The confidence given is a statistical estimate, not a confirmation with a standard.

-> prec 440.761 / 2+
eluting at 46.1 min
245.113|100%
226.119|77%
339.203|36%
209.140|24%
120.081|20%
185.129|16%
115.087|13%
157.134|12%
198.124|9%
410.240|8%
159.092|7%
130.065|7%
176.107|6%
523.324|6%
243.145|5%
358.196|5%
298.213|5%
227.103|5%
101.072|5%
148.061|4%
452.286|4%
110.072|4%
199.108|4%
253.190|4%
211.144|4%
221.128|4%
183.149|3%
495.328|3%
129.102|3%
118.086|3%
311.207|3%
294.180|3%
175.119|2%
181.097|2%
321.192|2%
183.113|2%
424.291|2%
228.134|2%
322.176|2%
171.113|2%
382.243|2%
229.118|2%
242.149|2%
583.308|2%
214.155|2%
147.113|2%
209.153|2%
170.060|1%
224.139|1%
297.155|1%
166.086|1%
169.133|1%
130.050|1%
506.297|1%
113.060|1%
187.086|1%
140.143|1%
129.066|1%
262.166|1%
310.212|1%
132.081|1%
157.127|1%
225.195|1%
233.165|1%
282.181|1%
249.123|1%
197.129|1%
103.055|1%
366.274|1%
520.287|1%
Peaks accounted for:
mz,ion
148.061,y1
245.113,y2
358.196,y3
583.308,y5
185.129,b2
298.213,b3
523.324,b5
130.050,y1-H2O
227.103,y2-H2O
506.297,b5-NH3
157.134,a2
495.328,a5
282.181,int AIP
339.203,int IPQ
410.240,int AIPQ
452.286,int IPQL
101.072,Imm-Q
ID: IAIPQLPE (0.95)
PTMs: none | Chemical formula: C41H69N9O12 | Bond coverage: 5 of 7 | Specificity: one end was not made by the enzyme | Residues whose order the peaks leave open: I1-A2, P4-Q5

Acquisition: Organism: Macrostomum lignano. The proteins underwent trypsin digestion. Precursors were fragmented using HCD; instrument: Q Exactive.